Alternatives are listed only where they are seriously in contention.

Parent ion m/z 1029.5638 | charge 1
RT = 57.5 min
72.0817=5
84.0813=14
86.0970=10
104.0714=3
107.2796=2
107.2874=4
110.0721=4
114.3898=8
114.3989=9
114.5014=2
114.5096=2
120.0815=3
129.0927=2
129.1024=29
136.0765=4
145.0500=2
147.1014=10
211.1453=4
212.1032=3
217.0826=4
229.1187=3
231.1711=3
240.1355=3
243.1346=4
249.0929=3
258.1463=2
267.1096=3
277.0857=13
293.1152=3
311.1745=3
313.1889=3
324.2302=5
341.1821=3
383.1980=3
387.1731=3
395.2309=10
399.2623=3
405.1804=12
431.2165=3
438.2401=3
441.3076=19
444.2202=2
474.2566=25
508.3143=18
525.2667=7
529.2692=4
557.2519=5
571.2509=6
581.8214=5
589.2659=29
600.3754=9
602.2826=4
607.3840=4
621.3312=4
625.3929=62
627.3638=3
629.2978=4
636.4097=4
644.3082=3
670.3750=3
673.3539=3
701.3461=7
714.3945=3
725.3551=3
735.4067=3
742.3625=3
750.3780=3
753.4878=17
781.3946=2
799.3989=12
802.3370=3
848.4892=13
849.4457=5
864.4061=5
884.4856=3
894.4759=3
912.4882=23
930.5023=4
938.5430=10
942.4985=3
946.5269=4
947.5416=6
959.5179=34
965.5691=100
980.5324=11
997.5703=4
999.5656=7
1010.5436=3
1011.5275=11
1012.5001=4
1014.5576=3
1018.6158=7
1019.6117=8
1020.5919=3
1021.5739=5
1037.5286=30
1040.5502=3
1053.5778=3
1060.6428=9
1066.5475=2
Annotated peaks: 231.17 y2 +LV | 441.31 y4 +PL | 625.39 y6 +PS | 753.49 y7 +K | 277.09 b2 +M[+15.9949]E | 405.18 b3 +K | 589.27 b5 +PS | 799.40 b7 +PL | 912.49 b8 +L | 607.38 y6-H2O | 341.18 b3-CH4SO | 525.27 b5-CH4SO | 571.25 b5-H2O | 735.41 b7-CH4SO | 781.39 b7-H2O | 848.49 b8-CH4SO | 894.48 b8-H2O | 249.09 a2 | 965.57 prec-CH4SO | 313.19 internal-KPS | 324.23 internal-PLL | 395.23 internal-PSPL | 508.31 internal-PSPLL | 72.08 Imm-V | 84.08 Imm-K-NH3 | 86.10 Imm-L/I
Proposed sequence: M[+15.9949]EKPSPLLV
Assignment confidence: 99%
Other candidates: none
Mods: oxidation on M1 | Formula: C46H80N10O14S | Calculated mass: 1028.5576 Da | Precursor error: -1.1 ppm | Intensity explained: 49% | Bond coverage: 5 of 8 | Neutral mass: 1028.557 Da | Stretches of unproven order: M1-E2, P4-S5, P6-L7

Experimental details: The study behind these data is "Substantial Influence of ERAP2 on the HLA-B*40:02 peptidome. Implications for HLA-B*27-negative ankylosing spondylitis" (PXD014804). Taxonomy: Homo sapiens. Experimental condition: strain: HMy2.C1R transfected with HLA-B*40:02; material: B lymphoblastoid cells; extract: HLA class I-bound peptides (W6/32 immunoaffinity, acid elution). Enzyme: none (no digestion step). Instrument and fragmentation method: Q Exactive, HCD.